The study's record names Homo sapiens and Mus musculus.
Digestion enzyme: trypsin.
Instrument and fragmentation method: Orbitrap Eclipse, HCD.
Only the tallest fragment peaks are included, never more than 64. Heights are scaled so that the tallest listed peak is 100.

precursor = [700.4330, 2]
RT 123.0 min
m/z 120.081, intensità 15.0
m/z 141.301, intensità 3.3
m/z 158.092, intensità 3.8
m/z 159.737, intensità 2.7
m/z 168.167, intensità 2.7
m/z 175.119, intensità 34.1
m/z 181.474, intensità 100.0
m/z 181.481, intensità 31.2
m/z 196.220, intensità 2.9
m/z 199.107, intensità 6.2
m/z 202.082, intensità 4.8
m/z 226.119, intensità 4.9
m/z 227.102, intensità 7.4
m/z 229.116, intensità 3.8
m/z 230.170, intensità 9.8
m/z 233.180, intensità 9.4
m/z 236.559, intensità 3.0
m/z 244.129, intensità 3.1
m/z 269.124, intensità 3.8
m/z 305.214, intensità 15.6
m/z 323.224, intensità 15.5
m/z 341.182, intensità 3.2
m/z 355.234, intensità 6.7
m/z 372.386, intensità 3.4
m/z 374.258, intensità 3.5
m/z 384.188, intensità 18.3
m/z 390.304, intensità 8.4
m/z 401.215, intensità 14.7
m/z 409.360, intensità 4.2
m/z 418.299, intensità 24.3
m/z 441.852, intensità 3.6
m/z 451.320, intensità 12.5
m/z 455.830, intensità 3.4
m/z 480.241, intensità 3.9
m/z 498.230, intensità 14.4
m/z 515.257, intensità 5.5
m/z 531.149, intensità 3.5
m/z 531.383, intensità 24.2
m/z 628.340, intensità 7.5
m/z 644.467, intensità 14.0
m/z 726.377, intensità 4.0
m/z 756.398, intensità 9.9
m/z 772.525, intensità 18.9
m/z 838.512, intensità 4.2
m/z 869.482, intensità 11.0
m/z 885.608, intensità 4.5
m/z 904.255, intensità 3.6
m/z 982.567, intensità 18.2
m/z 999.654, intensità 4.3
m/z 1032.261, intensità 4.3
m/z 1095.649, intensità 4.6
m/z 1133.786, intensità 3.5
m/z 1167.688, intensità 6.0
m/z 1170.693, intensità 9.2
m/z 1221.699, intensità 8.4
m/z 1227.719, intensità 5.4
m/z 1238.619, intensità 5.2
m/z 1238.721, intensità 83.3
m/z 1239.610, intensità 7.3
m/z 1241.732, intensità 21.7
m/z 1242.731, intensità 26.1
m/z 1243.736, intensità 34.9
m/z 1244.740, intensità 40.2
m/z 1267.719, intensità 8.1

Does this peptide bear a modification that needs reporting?
The answer is yes: a TMTpro tag on the N-terminus.

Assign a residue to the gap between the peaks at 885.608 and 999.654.
It works out to 114.046, which fits asparagine (N) (residue mass 114.043).

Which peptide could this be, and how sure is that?
- (tmtpro)-LLLQINPER | 0.99

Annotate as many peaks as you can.
y1-NH3 158.09, y1 175.12, intact tag 305.21, internal LLQ 355.23, y3-NH3 384.19, a1 390.30, y3 401.22, b1 418.30, y4-NH3 498.23, y4 515.26, b2 531.38, y5 628.34, b3 644.47, y6 756.40, b4 772.53, y7 869.48, b5 885.61, y8 982.57, b6 999.65

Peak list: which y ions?
y1, y3, y4, y5, y6, y7 and y8.

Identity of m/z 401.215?
Ion: y3. m/z: 401.215. Corresponds to the last 3 residues (PER), charge 1+.